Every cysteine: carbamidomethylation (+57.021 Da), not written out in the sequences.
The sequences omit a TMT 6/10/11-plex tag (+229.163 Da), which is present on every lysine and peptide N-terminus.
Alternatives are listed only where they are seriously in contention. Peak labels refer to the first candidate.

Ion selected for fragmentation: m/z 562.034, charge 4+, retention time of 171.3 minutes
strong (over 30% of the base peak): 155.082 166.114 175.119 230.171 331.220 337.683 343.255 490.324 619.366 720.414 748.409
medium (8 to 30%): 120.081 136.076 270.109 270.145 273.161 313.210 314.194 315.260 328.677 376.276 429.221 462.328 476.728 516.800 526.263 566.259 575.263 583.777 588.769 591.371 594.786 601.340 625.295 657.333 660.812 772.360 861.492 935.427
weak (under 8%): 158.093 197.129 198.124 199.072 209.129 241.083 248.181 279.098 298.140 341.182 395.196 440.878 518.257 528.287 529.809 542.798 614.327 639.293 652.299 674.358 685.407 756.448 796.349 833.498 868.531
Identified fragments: 175.119: y1, 331.220: y2, 166.114: y2++, 273.161: y4++, 674.358: y5, 337.683: y5++, 395.196: y6++, 476.728: y7++, 526.263: y8++, 583.777: y9++, 343.255: b1, 490.324: b2, 619.366: b3, 748.409: b4, 861.492: b5, 158.093: y1-NH3, 313.210: y2-H2O, 314.194: y2-NH3, 429.221: y3-NH3, 528.287: y4-NH3, 657.333: y5-NH3, 328.677: y5-H2O++, 772.360: y6-NH3, 935.427: y7-NH3, 575.263: y9-NH3++, 315.260: a1, 462.328: a2, 591.371: a3, 720.414: a4, 833.498: a5, 279.098: internal-YD, 120.081: immonium F, 136.076: immonium Y, 230.171: whole tag
Candidates, best first:
1) LFEELAM[Oxidation]DVYDEVDRR: 90%
Elemental formula: C95[13C]4H154N23[15N]O33S
Cleavages seen: 13 of 15

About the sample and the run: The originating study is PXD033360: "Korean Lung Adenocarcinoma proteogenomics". Material from Homo sapiens was analysed. Experimental condition: material: lung tissue; clinical group: never-smoker lung adenocarcinoma without EGFR or ALK alteration; extract: tryptic peptides, high-pH reversed-phase fraction, global proteome; fraction: 11. Protease used: trypsin. Acquisition: HCD on Q Exactive.